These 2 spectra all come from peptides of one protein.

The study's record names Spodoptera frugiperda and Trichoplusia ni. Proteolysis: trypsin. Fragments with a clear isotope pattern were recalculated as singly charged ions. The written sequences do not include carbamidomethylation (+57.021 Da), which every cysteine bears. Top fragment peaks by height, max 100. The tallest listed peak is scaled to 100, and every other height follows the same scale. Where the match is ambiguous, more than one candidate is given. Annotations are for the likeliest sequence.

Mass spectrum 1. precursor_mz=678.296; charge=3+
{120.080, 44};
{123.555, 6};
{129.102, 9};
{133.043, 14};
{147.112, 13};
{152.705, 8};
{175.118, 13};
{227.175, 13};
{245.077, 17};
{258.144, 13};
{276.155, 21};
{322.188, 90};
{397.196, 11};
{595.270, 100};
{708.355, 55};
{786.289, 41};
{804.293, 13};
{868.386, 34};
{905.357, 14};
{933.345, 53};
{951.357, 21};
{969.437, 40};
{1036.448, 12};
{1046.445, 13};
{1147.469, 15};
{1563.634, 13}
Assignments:
  147.112 y1+
  276.155 y2+
  595.270 y5+
  708.355 y6+
  868.386 y7+
  969.437 y8+
  804.293 b6+
  951.357 b7+
  129.102 y1-H2O+
  258.144 y2-H2O+
  786.289 b6-H2O+
  933.345 b7-H2O+
  245.077 internal DE
  120.080 immonium F
  133.043 immonium C(cam)
Best match: EENCRDFLTCLGFDEK
ID confidence: very strong

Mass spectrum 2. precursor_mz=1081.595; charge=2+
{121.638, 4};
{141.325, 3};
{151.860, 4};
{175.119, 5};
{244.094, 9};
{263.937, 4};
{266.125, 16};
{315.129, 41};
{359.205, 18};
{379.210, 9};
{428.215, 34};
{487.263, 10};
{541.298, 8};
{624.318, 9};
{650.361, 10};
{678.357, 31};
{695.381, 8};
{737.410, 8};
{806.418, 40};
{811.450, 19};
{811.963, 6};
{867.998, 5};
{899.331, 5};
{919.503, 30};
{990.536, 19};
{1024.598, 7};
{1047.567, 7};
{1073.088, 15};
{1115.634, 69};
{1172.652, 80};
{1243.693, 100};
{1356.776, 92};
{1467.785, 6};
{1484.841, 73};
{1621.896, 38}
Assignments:
  175.119 y1+
  359.205 y3+
  487.263 y4+
  624.318 y5+
  737.410 y6+
  1115.634 y10+
  1172.652 y11+
  1243.693 y12+
  1356.776 y13+
  1484.841 y14+
  1621.896 y15+
  811.450 y15++
  867.998 y16++
  244.094 b2+
  315.129 b3+
  428.215 b4+
  541.298 b5+
  678.357 b6+
  806.418 b7+
  919.503 b8+
  990.536 b9+
  1047.567 b10+
  650.361 a6+
  1073.088 prec-NH3++
  266.125 internal HQ
  379.210 internal LHQ
Best match: DQALLHQLAGPPALLHQPSR
ID confidence: very strong

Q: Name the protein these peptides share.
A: N-terminal acetyltransferase B complex subunit MDM20 homolog (LOC113502879, A0A7E5WIA1, Trichoplusia ni).

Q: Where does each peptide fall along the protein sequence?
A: EENCRDFLTCLGFDEK (373-388), DQALLHQLAGPPALLHQPSR (600-619).

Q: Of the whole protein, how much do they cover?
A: 36 of 919 residues; coverage 4%.